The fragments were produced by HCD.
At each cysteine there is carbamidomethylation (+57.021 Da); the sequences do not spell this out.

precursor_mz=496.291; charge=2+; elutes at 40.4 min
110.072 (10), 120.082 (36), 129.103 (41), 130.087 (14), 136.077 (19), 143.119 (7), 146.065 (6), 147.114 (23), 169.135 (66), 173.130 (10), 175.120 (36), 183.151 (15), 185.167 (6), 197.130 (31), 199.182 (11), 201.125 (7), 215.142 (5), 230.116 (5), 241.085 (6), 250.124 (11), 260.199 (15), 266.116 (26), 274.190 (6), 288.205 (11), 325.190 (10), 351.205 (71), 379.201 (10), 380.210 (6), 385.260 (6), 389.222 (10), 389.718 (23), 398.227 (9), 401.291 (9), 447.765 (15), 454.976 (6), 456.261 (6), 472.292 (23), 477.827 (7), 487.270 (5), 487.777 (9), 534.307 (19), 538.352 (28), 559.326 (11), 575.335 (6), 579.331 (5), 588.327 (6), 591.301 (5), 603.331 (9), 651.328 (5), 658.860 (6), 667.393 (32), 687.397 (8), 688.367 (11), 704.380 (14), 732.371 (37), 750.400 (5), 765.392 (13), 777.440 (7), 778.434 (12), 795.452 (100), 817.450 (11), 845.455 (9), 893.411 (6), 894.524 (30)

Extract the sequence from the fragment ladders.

The precursor is at m/z 496.291, its charge is 2+, and its neutral mass is 990.567 Da.

y series, C-terminal residue first, counted from water plus a proton (19.018):
y1 175.120: +156.102 = R
y2 288.205: +113.085 = L/I
y3 401.291: +113.086 = L/I
y4 538.352: +137.061 = H
y5 667.393: +129.041 = E
y6 795.452: +128.059 = Q
y7 894.524: +99.072 = V
Between the last y ion and the whole peptide (MH+): 97.05 = P

Reading from the N-terminal end, the b series starts at a proton (1.007):
b2 197.130: +196.123 = tentatively P + V, order unknown
b3 325.190: +128.060 = Q
b(n) 704.380: +379.190 = an unassigned stretch
Spacing between the final b ion and MH+ minus water: 269.18 = tentatively L/I + R, order unknown

The matched peptide reads PVQEHLLR and has a calculated mass of 990.561 Da. Telling L from I takes more than these masses.

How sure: 99%
Assignments: 175.12 is y1 | 288.21 is y2 | 401.29 is y3 | 538.35 is y4 | 667.39 is y5 | 795.45 is y6 | 398.23 is y6²⁺ | 894.52 is y7 | 447.77 is y7²⁺ | 197.13 is b2 | 325.19 is b3 | 704.38 is b6 | 777.44 is y6-H2O | 778.43 is y6-NH3 | 389.22 is y6-H2O²⁺ | 389.72 is y6-NH3²⁺ | 169.14 is a2 | 487.78 is precursor-NH3²⁺ | 110.07 is immonium H